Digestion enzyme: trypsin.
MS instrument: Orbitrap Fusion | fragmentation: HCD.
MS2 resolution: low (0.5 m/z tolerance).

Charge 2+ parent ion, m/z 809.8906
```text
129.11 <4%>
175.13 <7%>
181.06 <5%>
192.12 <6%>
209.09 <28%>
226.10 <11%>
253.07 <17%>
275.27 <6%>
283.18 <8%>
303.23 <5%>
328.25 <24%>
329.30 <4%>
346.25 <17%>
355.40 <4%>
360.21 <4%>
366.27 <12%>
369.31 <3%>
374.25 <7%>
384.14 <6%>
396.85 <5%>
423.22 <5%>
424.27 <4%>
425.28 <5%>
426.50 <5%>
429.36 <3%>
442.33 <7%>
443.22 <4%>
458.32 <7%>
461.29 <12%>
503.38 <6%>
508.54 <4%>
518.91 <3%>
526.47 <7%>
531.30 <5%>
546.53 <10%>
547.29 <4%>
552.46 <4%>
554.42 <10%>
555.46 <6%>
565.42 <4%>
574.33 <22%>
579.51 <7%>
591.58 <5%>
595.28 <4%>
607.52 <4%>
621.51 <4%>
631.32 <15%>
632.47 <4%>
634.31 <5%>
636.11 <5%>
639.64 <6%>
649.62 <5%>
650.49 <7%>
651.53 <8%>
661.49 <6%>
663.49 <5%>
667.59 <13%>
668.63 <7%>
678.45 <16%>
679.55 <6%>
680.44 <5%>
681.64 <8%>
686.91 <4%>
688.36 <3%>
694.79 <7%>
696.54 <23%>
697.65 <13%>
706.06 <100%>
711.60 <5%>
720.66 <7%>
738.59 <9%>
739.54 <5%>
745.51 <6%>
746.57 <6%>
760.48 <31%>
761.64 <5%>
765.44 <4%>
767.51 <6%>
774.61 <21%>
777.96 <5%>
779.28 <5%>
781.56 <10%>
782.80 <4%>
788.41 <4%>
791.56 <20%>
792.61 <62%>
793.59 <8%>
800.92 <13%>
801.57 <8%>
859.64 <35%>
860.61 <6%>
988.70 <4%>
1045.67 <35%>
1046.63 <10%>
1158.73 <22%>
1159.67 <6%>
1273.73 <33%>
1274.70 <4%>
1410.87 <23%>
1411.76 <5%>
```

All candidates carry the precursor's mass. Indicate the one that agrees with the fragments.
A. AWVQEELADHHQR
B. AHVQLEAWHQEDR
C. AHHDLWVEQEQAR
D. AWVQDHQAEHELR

C; AHHDLWVEQEQAR.

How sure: 99%
Fragment assignments:
y1	175.13
y3	374.25
y4	503.38
y5	631.32
y6	760.48
y7	859.64
y8	1045.67
y9	1158.73
y10	1273.73
y11	1410.87
y11++	706.06
y12++	774.61
b2	209.09
b3	346.25
b4	461.29
b5	574.33
b8	988.70
b3-H2O	328.25
a5	546.53
parent-H2O++	800.92
y5 isotope	632.47
y6 isotope	761.64
y7 isotope	860.61
y8 isotope	1046.63
y9 isotope	1159.67
y10 isotope	1274.70
y11 isotope	1411.76